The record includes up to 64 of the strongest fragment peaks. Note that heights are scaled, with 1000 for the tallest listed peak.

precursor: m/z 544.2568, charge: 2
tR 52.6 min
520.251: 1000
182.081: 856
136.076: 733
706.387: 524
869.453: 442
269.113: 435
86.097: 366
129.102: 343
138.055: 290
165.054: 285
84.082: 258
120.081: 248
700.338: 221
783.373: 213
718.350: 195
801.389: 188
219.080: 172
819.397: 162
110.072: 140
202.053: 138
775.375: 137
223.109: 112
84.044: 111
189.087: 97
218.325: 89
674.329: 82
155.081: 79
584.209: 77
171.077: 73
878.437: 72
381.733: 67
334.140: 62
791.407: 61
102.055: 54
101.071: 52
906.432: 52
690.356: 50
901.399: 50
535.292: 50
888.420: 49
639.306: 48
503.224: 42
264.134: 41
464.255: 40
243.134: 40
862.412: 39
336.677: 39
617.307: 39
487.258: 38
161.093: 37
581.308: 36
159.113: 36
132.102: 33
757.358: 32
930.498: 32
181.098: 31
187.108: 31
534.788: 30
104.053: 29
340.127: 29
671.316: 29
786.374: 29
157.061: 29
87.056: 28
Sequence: RTFDPTTSY
Match probability: 0.99
Chemical formula: C48H70N12O17
Calculated mass: 1086.4982 Da
Cleavages seen: 5 of 8
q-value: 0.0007
Residues whose order the peaks leave open: R1-D4
Marked peaks:
- imm(F), 120.081
- imm(Y), 136.076
- internal TS-CO, 161.093
- internal TS-H2O, 171.077
- y(1), 182.081
- internal TS, 189.087
- y(2), 269.113
- b(4)-NH3, 503.224
- b(4), 520.251
- b(5), 617.307
- a(6), 690.356
- b(6)-H2O, 700.338
- b(6), 718.350
- a(7), 791.407
- b(7)-H2O, 801.389
- b(7), 819.397
- a(8), 878.437
- b(8)-H2O, 888.420
- b(8), 906.432

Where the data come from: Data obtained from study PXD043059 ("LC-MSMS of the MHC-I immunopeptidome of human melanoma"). Organism(s): Homo sapiens. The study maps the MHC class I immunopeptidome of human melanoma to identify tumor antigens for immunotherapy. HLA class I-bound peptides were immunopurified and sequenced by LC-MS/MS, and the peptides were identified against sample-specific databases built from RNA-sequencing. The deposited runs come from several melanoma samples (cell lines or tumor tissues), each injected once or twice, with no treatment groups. Recorded for this sample: extract: MHC class I immunoprecipitated peptides. The peptides were analyzed without enzymatic digestion. Run on orbitrap.